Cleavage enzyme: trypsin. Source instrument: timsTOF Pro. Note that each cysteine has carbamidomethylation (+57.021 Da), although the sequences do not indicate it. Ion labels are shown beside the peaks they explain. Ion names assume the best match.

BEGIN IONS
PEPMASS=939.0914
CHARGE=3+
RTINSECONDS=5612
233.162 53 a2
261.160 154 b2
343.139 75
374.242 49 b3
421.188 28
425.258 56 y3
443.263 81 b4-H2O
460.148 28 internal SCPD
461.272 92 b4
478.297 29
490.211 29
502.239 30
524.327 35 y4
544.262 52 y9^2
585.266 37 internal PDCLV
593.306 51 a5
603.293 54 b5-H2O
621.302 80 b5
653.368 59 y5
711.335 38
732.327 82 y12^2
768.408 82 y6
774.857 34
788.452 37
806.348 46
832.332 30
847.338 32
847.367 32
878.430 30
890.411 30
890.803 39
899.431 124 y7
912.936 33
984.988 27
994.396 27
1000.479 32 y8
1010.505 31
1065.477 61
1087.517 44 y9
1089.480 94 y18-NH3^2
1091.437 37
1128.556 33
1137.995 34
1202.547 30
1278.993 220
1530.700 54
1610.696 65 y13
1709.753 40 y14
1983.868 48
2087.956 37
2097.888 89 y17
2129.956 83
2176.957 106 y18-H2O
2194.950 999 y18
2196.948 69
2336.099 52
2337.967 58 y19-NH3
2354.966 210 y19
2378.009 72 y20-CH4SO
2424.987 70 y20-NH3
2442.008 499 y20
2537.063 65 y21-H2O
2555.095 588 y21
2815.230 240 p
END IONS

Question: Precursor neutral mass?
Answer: Computed: 2814.252 Da. Method: (m/z − 1.00728) × 3.

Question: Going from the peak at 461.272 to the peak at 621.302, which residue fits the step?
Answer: Subtraction gives 160.030, which matches the residue mass of cysteine (C) with carbamidomethylation (160.031).

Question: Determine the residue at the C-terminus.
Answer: The residue is arginine (R).

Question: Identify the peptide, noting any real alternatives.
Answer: FLLSCPDCLVM[+15.9949]DFNSTMDEVHIR
Reliability: firm, 99%

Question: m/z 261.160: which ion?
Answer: The ion b2 gives the peak at m/z 261.160; it corresponds to the first 2 residues (FL), charge 1+.

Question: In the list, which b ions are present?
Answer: b2, b3, b4 and b5.

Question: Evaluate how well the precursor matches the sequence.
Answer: That is an error of +1.4 ppm, since the calculated m/z is 939.0901.

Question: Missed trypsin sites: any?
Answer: No.